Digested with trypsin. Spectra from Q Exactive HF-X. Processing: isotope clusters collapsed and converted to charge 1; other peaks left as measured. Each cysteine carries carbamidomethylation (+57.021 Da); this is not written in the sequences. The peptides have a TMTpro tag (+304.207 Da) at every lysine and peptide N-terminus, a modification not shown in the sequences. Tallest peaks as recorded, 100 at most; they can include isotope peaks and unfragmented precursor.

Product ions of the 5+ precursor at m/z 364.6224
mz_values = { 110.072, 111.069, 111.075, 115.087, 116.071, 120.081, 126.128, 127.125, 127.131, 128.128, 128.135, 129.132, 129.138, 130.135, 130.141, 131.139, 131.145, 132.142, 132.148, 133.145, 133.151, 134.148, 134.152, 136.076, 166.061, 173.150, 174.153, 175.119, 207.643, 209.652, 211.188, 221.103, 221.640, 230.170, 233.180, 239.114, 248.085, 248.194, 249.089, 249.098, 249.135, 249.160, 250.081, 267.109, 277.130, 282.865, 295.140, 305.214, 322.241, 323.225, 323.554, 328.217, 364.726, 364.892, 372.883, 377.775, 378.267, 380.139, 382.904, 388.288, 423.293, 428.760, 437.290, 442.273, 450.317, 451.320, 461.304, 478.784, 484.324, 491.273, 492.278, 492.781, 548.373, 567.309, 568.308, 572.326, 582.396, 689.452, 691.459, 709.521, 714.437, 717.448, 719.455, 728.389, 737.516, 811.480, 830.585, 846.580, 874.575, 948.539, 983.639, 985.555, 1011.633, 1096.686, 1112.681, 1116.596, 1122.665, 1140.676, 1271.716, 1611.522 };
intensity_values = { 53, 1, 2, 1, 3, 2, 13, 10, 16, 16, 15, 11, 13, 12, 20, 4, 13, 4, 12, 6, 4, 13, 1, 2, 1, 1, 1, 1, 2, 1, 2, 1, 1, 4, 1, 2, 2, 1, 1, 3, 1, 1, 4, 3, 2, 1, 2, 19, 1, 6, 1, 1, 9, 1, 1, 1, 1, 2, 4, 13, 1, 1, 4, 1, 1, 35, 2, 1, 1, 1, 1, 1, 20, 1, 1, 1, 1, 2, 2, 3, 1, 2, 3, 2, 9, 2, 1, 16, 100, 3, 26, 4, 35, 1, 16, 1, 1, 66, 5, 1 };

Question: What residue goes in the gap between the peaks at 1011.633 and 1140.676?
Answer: For a gap of 129.043, the match is glutamate (E), with residue mass 129.043.

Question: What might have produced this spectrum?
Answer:
#1 KHHEMPK (0.99)

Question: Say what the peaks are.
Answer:
874.575 b(2)
1140.676 b(4)
110.072 imm. H
451.320 y(1)
1011.633 b(3)
983.639 a(3)
548.373 y(2)
130.141 reporter
305.214 intact tag
1112.681 a(4)
128.128 reporter
846.580 a(2)
127.131 reporter
128.135 reporter
131.145 reporter
134.148 reporter
126.128 reporter
129.138 reporter
130.135 reporter
132.148 reporter
129.132 reporter
127.125 reporter
737.516 b(1)
133.145 reporter
1271.716 b(5)
133.151 reporter
131.139 reporter
132.142 reporter
249.098 internal HE-H2O
267.109 internal HE
709.521 a(1)
111.075 imm. H iso1
239.114 internal HE-CO
1122.665 b(4)-H2O
134.152 reporter

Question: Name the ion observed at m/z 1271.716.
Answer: Ion b(5) is the peak at m/z 1271.716: the first 5 residues (KHHEM), charge 1+.